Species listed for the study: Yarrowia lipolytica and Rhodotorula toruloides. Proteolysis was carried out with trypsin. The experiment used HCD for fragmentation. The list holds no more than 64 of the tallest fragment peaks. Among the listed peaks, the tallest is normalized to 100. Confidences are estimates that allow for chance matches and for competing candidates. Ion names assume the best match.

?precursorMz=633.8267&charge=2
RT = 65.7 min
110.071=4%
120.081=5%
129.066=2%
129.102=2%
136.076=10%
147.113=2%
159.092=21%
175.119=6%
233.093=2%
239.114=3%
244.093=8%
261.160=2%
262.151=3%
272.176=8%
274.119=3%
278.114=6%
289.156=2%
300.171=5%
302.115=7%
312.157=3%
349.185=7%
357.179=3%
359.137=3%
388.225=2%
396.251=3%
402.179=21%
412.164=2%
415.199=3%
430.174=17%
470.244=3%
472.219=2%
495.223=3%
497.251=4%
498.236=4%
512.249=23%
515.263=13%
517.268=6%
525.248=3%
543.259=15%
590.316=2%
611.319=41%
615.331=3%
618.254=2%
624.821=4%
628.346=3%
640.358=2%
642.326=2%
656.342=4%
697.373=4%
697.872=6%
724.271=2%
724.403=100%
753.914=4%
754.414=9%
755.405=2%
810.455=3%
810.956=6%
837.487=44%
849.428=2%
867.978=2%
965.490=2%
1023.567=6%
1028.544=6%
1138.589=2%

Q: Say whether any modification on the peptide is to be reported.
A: No.

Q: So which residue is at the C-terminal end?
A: It is arginine (R).

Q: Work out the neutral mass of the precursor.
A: Mass (neutral) 1265.639 Da, computed as (m/z − 1.00728) × 2.

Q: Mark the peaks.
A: y(1) +R (175.119) | y(2) +S (262.151) | y(3) +S (349.185) | y(4) +Y (512.249) | y(5) +V (611.319) | y(6) +I (724.403) | y(7) +I (837.487) | y(8) +W (1023.567) | y(9) +D (1138.589) | b(2) +AG (129.066) | b(3) +D (244.093) | b(4) +W (430.174) | b(5) +I (543.259) | b(6) +I (656.342) | b(7) +V (755.405) | y(4)-NH3 (495.223) | b(4)-H2O (412.164) | b(5)-H2O (525.248) | a(4) (402.179) | a(5) (515.263) | a(6) (628.346) | parent-H2O 2+ (624.821) | int WI-CO (272.176) | int DW-CO (274.119) | int WI (300.171) | int DW (302.115) | int GDW (359.137) | int DWI (415.199) | int GDWI (472.219) | imm(Y) (136.076) | imm(W) (159.092)

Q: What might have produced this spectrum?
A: AGDWIIVYSSR (prob. 99%)

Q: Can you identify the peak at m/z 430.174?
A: At m/z 430.174: b(4), corresponding to the first 4 residues (AGDW), charge 1+.

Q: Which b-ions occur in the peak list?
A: b2, b3, b4, b5, b6 and b7.

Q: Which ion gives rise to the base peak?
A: Peak m/z 724.403 -> y(6): the last 6 residues (IVYSSR), charge 1+.

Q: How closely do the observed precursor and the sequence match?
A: With a calculated m/z of 633.8275, the error comes to -1.3 ppm.